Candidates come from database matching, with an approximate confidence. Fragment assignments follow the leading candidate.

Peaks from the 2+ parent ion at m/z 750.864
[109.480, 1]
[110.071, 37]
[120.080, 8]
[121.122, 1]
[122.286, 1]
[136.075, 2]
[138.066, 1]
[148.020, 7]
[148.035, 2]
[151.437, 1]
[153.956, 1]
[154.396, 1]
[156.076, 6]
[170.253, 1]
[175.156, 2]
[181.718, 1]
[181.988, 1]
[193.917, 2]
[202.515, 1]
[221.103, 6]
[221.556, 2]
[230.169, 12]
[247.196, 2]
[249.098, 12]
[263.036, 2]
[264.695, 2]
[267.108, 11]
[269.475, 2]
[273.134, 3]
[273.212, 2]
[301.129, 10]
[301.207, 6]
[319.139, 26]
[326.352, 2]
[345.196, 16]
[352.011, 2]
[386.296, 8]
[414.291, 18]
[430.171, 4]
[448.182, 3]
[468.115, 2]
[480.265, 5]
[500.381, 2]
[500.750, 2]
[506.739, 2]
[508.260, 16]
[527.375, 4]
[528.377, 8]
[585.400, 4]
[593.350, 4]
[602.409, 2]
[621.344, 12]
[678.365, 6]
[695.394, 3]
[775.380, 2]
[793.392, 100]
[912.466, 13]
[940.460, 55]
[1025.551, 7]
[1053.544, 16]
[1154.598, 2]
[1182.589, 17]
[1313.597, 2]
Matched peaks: 319.139: y2 +HY, 448.182: y3 +E, 345.196: b1 +(tmt)-D, 508.260: b2 +Y, 621.344: b3 +L, 678.365: b4 +G, 793.392: b5 +D, 940.460: b6 +F, 1053.544: b7 +I, 1182.589: b8 +E, 301.129: y2-H2O, 430.171: y3-H2O, 775.380: b5-H2O, 480.265: a2, 593.350: a3, 912.466: a6, 1025.551: a7, 1154.598: a8, 249.098: int(EH-H2O), 267.108: int(EH), 110.071: H immonium, 120.080: F immonium, 136.075: Y immonium, 230.169: cleaved tag
Best candidate: (tmt)-DYLGDFIEHY (confidence 0.99)
Modified residues: a TMT 6/10/11-plex tag on the N-terminus
Calculated mass: 1499.7136 Da
Share of listed intensity explained: 77%
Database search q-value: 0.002
From protein: Transcriptional activator protein Pur-alpha (Pura, P42669)
Location: 111-120
Taxon: Mus musculus
Precursor neutral mass: 1499.713 Da
Specificity: one end was not made by the enzyme
Stretches of unproven order: H9-Y10

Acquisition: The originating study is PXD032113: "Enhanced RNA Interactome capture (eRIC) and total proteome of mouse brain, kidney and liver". Sample source (organism): Mus musculus. For digestion, trypsin was used. Acquisition instrument: Orbitrap Fusion Lumos.